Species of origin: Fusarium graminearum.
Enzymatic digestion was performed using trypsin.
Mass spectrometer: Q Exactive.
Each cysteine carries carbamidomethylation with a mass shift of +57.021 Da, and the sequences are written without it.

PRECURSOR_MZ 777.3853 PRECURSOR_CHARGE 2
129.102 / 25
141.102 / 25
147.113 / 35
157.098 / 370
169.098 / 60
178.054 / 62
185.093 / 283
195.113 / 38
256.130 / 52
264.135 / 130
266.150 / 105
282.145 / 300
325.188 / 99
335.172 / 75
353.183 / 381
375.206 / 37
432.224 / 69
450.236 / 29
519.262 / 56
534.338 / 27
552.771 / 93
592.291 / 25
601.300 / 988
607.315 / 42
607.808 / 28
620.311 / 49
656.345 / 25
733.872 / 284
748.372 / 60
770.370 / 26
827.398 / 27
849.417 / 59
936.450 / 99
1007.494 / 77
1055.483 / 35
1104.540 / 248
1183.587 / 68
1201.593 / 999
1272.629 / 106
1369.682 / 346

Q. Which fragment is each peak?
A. 147.113 y1 +K; 375.206 y3 +PM; 519.262 y5 +SG; 620.311 y6 +T; 748.372 y8 +GA; 849.417 y9 +T; 936.450 y10 +S; 1007.494 y11 +A; 1104.540 y12 +P; 552.771 y12^2; 1201.593 y13 +P; 601.300 y13^2; 1272.629 y14 +A; 1369.682 y15 +P; 733.872 y16^2 +P; 185.093 b2 +SP; 282.145 b3 +P; 353.183 b4 +A; 450.236 b5 +P; 129.102 y1-H2O; 1183.587 y13-H2O; 592.291 y13-H2O^2; 264.135 b3-H2O; 335.172 b4-H2O; 157.098 a2; 325.188 a4; 141.102 internal-PA-CO; 169.098 internal-PA; 195.113 internal-PP; 256.130 internal-PAS; 266.150 internal-PPA

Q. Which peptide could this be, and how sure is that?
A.
- SPPAPPASTGATSGPMK | confident